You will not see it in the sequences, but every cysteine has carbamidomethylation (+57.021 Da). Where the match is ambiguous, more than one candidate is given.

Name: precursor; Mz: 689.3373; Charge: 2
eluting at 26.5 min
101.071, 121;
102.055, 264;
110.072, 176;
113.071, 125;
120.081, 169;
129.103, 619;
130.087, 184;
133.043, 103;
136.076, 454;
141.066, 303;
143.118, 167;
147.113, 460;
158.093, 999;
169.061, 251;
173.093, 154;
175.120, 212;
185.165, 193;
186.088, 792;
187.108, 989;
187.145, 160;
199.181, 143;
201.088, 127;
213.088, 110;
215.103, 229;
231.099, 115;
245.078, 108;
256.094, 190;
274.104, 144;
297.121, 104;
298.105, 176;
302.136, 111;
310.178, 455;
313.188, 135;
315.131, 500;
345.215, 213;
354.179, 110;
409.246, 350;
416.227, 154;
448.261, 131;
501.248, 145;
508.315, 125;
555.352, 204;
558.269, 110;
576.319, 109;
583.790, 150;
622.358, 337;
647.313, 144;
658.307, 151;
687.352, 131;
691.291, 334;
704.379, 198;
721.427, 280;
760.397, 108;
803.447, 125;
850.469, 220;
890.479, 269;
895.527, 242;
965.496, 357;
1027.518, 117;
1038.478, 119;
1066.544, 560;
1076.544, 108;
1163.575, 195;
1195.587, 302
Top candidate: DVSGESVQQGMLK (confidence 0.99)
Theoretical neutral mass: 1376.6606 Da | Mass error: -0.4 ppm | Bond coverage: 8 of 12 | Precursor neutral mass: 1376.660 Da | Order not fixed by the main ion series: D1-V2, G4-E5, G10-L12
Labelled peaks: Q immonium (101.071); E immonium (102.055); y1-H2O (129.103); y1-NH3 (130.087); y1 (147.113); a2 (187.108); b2 (215.103); internal-SGE-H2O (256.094); internal-SGE (274.104); b3 (302.136); y4 (448.261); y5 (576.319); y6-NH3 (687.352); y6 (704.379); y7 (803.447); y8 (890.479); y10 (1076.544); y11 (1163.575)

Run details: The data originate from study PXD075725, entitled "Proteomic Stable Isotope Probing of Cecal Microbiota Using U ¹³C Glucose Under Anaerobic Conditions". Sample details: organism: mouse cecal microbiota; treatment: 100% U-13C glucose labelling; medium: deoxygenated M9 medium with 0.3 g/L sodium thioglycolate; setting: anaerobic incubation. Proteins were digested with trypsin. Which instrument and fragmentation? Orbitrap Fusion Lumos and HCD.